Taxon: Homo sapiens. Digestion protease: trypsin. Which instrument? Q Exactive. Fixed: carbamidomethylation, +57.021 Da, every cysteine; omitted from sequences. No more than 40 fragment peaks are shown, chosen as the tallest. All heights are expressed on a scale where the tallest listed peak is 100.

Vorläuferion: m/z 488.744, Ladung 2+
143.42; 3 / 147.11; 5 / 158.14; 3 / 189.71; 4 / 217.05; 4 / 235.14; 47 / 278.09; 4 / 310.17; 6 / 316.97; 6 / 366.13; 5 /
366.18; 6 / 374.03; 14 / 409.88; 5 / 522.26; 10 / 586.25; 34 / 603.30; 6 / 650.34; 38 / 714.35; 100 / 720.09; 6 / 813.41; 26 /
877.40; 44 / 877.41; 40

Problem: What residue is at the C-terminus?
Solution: It is lysine (K).

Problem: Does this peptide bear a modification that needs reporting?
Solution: Yes, it has oxidation on M5.

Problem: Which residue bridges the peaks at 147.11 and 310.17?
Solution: Gap 163.06: tyrosine (Y), residue mass 163.06.

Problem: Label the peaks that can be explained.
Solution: y1 at 147.11 | y2 at 310.17 | y4 at 586.25 | y5 at 714.35 | y6 at 877.41 | y4-CH4SO at 522.26 | y5-CH4SO at 650.34 | y6-CH4SO at 813.41 | a2 at 235.14

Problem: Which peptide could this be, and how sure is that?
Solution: VYKEM[+15.9949]YK
How sure: confident, 99%

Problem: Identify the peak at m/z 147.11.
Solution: The ion y1 gives the peak at m/z 147.11; it corresponds to the last residue (K), charge 1+.

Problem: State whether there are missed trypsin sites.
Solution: Number missed: 1, directly after K3.

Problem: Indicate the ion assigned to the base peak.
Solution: That's y5 at m/z 714.35, in other words the last 5 residues (KEMYK), charge 1+.